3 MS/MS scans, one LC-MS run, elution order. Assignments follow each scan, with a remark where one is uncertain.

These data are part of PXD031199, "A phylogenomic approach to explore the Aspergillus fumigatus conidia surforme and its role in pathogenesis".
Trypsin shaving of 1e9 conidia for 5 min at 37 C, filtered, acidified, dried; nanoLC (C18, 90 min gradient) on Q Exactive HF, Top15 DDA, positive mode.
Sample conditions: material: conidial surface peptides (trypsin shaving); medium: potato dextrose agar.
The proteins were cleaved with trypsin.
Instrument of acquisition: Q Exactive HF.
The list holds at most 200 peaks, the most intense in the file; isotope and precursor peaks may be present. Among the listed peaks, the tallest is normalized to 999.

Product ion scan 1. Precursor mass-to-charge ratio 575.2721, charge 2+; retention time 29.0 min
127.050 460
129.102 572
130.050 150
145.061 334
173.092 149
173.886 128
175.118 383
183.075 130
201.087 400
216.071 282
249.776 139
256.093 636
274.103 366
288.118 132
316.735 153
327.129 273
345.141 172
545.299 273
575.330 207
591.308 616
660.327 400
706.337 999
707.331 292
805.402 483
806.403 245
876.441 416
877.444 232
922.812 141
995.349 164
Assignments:
b2-H2O	127.050
b2	145.061
internal-EA-CO	173.092
y1	175.118
internal-EA-H2O	183.075
internal-EA	201.087
b3-H2O	256.093
b3	274.103
internal-SEA	288.118
b4-H2O	327.129
b4	345.141
y5	591.308
y6	706.337
y7	805.402
y7 13C	806.403
y8	876.441
y8 13C	877.444
Assignment: GSEAVDS[Formyl]TLSR
Match confidence: very weak
Not ruled out: GSEAVDSTLS[Formyl]R - very weak; GSEAVDST[Formyl]LSR - very weak

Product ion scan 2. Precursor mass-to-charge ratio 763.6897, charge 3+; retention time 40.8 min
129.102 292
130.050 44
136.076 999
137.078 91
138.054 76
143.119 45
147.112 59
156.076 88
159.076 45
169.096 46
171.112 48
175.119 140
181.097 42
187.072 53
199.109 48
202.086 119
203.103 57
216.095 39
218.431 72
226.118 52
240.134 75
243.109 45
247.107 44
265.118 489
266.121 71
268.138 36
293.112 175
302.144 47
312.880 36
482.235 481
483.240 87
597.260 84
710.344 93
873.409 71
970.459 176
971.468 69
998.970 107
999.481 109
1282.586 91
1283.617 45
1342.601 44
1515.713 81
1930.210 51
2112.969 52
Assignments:
imm Y	136.076
imm Y 13C	137.078
internal-EG-CO	159.076
y1	175.119
internal-EG	187.072
internal-SQ	216.095
internal-QP	226.118
internal-GGQ	243.109
a2	265.118
a2 13C	266.121
b2	293.112
y3-NH3	302.144
y4	482.235
y4 13C	483.240
y5	597.260
y6	710.344
y7	873.409
y8	970.459
y8 13C	971.468
y18^2	998.970
y18^2 13C	999.481
y11	1282.586
Assignment: YEGGQTSQRPSQPYIDYGSR
Match confidence: strong
Not ruled out: none
Calculated mass: 2288.0458 Da

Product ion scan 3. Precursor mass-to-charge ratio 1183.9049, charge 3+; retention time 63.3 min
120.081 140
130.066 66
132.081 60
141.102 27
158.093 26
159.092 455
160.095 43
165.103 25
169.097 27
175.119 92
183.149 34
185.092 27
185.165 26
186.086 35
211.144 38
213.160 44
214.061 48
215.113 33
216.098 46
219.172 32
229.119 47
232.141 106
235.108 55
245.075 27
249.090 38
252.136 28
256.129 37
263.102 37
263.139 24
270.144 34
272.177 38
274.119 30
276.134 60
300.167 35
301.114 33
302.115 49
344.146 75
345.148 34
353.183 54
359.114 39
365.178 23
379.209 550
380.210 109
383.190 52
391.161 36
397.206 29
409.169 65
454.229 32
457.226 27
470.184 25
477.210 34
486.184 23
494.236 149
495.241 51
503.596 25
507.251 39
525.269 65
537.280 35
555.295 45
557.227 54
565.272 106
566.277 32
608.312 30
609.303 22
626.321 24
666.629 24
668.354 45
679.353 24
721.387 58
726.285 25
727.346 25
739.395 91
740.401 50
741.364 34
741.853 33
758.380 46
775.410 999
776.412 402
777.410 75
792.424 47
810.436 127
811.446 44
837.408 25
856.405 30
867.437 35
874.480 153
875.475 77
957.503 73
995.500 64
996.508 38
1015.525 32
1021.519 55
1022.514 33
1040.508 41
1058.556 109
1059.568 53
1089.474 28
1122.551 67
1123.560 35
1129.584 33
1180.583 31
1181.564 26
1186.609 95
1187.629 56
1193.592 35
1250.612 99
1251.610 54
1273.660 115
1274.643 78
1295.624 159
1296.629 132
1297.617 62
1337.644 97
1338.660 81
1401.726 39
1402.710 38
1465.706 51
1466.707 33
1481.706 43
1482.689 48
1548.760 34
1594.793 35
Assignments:
imm F	120.081
a2	141.102
y1-NH3	158.093
imm W	159.092
imm W 13C	160.095
b2	169.097
y1	175.119
internal-PL-CO	183.149
internal-PS	185.092
internal-IV-CO	185.165
internal-GQ	186.086
internal-PL	211.144
internal-IV	213.160
y2-NH3	215.113
internal-QS	216.098
internal-VE	229.119
y2	232.141
internal-DF-CO	235.108
internal-ED	245.075
internal-PTA-H2O	252.136
b3	256.129
internal-DF	263.102
internal-PTA	270.144
internal-FQ	276.134
internal-GQN[Deamidated]	301.114
internal-VED	344.146
internal-VED 13C	345.148
b4	353.183
y3	379.209
y3 13C	380.210
internal-PSPT	383.190
internal-DFQ	391.161
internal-PLAD	397.206
b5	454.229
internal-IVED	457.226
y4-NH3	477.210
y4	494.236
y4 13C	495.241
b6-H2O	507.251
b6	525.269
y5	565.272
y5 13C	566.277
y12-NH3^2	609.303
b7	626.321
b8-H2O	721.387
b8	739.395
b8 13C	740.401
y7-NH3	758.380
y7	775.410
y7 13C	776.412
y7 13C2	777.410
b9-H2O	792.424
b9	810.436
b9 13C	811.446
y16^2	856.405
y8	874.480
Assignment: APSPTATLAGQN[Deamidated]AEWIVEDFQSGATMVPLADFGR picked at isotope +1
Match confidence: moderate
Not ruled out: APSPTATLAGQNAEWIVEDFQ[Deamidated]SGATMVPLADFGR picked at isotope +1 - very weak